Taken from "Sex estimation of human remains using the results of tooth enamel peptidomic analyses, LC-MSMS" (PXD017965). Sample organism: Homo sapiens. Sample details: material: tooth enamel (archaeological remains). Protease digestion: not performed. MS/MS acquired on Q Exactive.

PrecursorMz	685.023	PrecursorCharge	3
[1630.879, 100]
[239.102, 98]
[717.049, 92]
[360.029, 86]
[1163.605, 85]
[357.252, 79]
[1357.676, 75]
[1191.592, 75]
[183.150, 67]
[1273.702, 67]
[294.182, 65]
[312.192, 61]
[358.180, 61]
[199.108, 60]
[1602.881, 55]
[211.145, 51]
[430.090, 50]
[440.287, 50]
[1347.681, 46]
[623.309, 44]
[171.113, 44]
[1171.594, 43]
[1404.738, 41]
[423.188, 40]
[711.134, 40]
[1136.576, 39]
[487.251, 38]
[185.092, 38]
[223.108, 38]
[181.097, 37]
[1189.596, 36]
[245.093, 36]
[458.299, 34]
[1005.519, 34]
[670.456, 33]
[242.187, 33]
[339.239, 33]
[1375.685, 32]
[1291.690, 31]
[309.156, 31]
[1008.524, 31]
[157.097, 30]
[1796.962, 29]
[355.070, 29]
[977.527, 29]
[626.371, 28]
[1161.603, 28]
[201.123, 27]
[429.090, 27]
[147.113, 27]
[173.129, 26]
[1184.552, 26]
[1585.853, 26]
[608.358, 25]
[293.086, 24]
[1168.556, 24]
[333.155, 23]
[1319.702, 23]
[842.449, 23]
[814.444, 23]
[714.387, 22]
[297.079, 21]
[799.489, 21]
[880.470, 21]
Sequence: TPLKWYQSIRPPYPSYG
Estimated confidence: very high, 99%
Could also be: none found
Modified residues: none
Calculated mass: 2052.0469 Da
Matched intensity: 33%
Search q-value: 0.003
Species: Homo sapiens
Residues whose order the peaks leave open: T1-P2, Y6-Q7, S8-R10, P11-Y13, P14-S15, Y16-G17
Ions assigned:
a2: 171.113
b2-H2O: 181.097
b2: 199.108
y2: 239.102
b3-H2O: 294.182
b3: 312.192
PLK internal: 339.239
PPY internal: 358.180
y4: 423.188
b4: 440.287
b5-H2O: 608.358
b5: 626.371
y10: 1136.576
b10: 1273.702
a13: 1602.881
b13: 1630.879
b15-H2O: 1796.962